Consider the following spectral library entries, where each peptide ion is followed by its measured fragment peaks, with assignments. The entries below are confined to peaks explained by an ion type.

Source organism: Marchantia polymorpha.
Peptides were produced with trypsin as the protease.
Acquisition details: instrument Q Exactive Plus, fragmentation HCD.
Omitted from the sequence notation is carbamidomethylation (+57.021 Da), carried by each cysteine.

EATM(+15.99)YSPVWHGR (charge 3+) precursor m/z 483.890
102.055:13 <a1>, 104.053:34 <immonium M>, 110.072:23 <immonium H>, 136.076:99 <immonium Y>, 157.097:15 <internal-SP-CO>
159.091:50 <immonium W>, 169.133:19 <internal-PV-CO>, 173.092:32 <a2>, 175.119:24 <y1>, 183.076:16 <b2-H2O>
185.091:9 <internal-SP>, 185.105:17 <y3++>, 197.128:15 <internal-PV>, 201.087:12 <b2>, 223.107:16 <internal-YS-CO>
232.140:32 <y2>, 249.090:21 <internal-TM(+15.99)>, 251.102:9 <internal-YS>, 269.629:14 <y4-NH3++>, 278.143:17 <y4++>
284.124:16 <b3-H2O>, 311.104:12 <internal-M(+15.99)Y>, 369.198:64 <y3>, 376.203:66 <y6++>, 419.718:29 <y7++>
555.278:100 <y4>, 574.768:9 <y9++>, 654.346:19 <y5>, 751.399:62 <y6>, 838.433:18 <y7>
1001.498:18 <y8>
Confidence: very high

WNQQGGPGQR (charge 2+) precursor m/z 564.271
101.071:10 <immonium Q>, 159.091:98 <immonium W>, 175.118:22 <y1>, 229.129:7 <internal-QQ-CO>, 243.108:6 <internal-NQ>
257.123:6 <internal-QQ>, 284.102:59 <b2-NH3>, 301.129:33 <b2>, 303.176:5 <y2>, 412.159:20 <b3-NH3>
414.207:6 <y8++>, 429.187:11 <b3>, 440.222:5 <y4-NH3>, 457.250:26 <y4>, 514.272:29 <y5>
540.218:7 <b4-NH3>, 555.757:28 <prec-NH3++>, 557.244:4 <b4>, 571.293:100 <y6>, 682.320:15 <y7-NH3>
699.351:50 <y7>, 810.382:17 <y8-NH3>, 827.409:64 <y8>, 924.425:11 <y9-NH3>, 941.453:34 <y9>
Confidence: very high